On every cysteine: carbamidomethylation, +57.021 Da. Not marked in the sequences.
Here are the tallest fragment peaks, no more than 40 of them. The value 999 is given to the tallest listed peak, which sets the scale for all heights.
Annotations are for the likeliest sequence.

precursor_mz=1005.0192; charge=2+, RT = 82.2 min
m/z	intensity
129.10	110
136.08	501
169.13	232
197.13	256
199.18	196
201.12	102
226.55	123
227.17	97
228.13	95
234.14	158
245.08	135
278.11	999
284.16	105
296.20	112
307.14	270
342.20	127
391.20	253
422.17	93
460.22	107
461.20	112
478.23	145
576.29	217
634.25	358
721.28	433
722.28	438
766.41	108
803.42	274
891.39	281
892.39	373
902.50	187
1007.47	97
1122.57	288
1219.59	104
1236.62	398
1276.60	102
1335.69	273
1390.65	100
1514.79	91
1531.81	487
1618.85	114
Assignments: 278.11 [b2+] | 136.08 [immonium Y] | 1531.81 [y14+] | 1236.62 [y11+] | 1122.57 [y10+] | 803.42 [y7+] | 1335.69 [y12+] | 197.13 [internal-PV] | 391.20 [b3+] | 169.13 [internal-PV-CO] | 576.29 [y5+] | 902.50 [y8+] | 234.14 [y2+] | 478.23 [b4+] | 1618.85 [y15+] | 461.20 [b4-NH3+] | 296.20 [internal-PVV] | 129.10 [y1-H2O+] | 766.41 [y14++] | 460.22 [b4-H2O+] | 284.16 [internal-SPV] | 1219.59 [y11-NH3+] | 201.12 [internal-LS] | 228.13 [internal-NL] | 1514.79 [y14-NH3+]
Proposed peptide: YNLSPVVNGYVNINDISK (confident)
Mods: none; Theoretical neutral mass: 2008.0266 Da; Error: -1.3 ppm; Share of listed intensity explained: 64%; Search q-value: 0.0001; Protein match: PpiC domain-containing protein (Ferpe_0049, H9U9L8); Residues: 222-239
Apparently also in the isolation window: LLDEFNGNVIGISPDDCK, 2+, precursor 1003.48. Ions: 227.17 [b2+] | 307.14 [y2+] | 342.20 [b3+] | 422.17 [y3+] | 634.25 [y5+] | 721.28 [y6+] | 891.39 [y8+]

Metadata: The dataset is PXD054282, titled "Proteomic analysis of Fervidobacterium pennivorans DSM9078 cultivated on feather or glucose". Sample source (organism): Fervidobacterium pennivorans DSM 9078. Conditions of this sample: strain: DSM 9078; genome: CP003260. Cleavage enzyme: trypsin. Instrument = Orbitrap Exploris 480.